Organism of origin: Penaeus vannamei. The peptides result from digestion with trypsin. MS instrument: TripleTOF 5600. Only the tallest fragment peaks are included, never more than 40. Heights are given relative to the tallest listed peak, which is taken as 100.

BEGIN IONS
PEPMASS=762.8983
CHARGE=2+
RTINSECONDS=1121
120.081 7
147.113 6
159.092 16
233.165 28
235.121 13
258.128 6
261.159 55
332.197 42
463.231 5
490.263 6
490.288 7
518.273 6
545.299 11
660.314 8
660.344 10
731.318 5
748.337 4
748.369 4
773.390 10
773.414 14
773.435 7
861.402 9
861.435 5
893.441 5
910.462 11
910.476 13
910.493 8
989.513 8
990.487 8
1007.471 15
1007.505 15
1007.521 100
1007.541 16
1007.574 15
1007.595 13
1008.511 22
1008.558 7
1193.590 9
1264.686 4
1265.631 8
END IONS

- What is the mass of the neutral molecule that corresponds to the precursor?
  1523.782 Da. Working: subtract the proton mass 1.00728 from the m/z, then multiply by 2.

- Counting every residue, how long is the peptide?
  Residue count: 13.

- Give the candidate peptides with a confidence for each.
  IFAWPHLDNNGIK [0.99]

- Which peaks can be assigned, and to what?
  y1 at 147.11, y5 at 545.30, y7 at 773.41, y8 at 910.48, y9 at 1007.52, y10 at 1193.59, b2 at 261.16, b3 at 332.20, b4 at 518.27, b11 at 1265.63, y8-17 at 893.44, y9-18 at 989.51, y9-17 at 990.49, a2 at 233.17, int. PHLD at 463.23, imm. F at 120.08, imm. W at 159.09

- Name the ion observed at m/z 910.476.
  The ion at m/z 910.476 is y8, corresponding to the last 8 residues (HLDNNGIK), charge 1+.

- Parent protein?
  Hemocyanin subunit L1 (A0A059TGC6), residues 503 to 515; it is shared, with other genes numbering 5.

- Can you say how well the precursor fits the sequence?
  The m/z calculates to 762.9015, so the error is -4.2 ppm.